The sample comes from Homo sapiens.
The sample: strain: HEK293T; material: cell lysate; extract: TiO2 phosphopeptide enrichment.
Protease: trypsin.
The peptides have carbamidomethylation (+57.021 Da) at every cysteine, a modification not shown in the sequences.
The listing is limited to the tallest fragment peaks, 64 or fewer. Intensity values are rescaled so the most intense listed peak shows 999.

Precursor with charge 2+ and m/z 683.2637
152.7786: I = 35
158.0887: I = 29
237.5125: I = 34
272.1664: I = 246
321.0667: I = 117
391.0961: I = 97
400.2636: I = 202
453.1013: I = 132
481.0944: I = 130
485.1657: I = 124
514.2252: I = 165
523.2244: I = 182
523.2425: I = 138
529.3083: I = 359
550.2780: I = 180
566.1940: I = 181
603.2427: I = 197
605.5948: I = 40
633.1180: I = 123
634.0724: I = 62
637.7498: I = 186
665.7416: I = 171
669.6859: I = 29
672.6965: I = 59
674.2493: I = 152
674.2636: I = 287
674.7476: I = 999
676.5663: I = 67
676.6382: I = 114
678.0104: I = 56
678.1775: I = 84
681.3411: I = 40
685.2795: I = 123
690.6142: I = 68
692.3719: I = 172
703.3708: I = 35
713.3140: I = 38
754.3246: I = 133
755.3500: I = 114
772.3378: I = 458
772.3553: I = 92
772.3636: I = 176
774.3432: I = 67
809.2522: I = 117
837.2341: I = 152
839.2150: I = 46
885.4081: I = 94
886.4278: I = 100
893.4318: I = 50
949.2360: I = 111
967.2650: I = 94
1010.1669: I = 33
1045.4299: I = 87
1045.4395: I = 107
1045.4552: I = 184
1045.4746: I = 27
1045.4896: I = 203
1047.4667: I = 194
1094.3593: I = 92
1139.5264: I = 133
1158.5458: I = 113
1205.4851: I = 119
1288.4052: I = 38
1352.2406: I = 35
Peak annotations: 158.09 is y1-NH3 | 272.17 is y2 | 321.07 is b2 | 400.26 is y3 | 453.10 is a3 | 481.09 is b3 | 514.23 is y7-H2O 2+ | 523.22 is y7 2+ | 529.31 is y4 | 603.24 is y8 2+ | 674.25 is prec-H2O 2+ | 674.75 is prec-NH3 2+ | 754.32 is y5-H2O | 772.34 is y5 | 885.41 is y6 | 1045.46 is y7 | 1094.36 is b7 | 1205.49 is y8
Rank 1: CCCIY[Phospho]EKPR - confident, 99%
Modifications: phosphorylation on Y5
Chemical formula: C52H85N16O19PS3
Backbone bonds with an ion: 7 of 8
Protein: E3 ubiquitin-protein ligase PPP1R11 (PPP1R11, O60927)
Position in protein: 60-68
Species: Homo sapiens
Measured neutral mass: 1364.513 Da
Residues the ladder does not order: P8-R9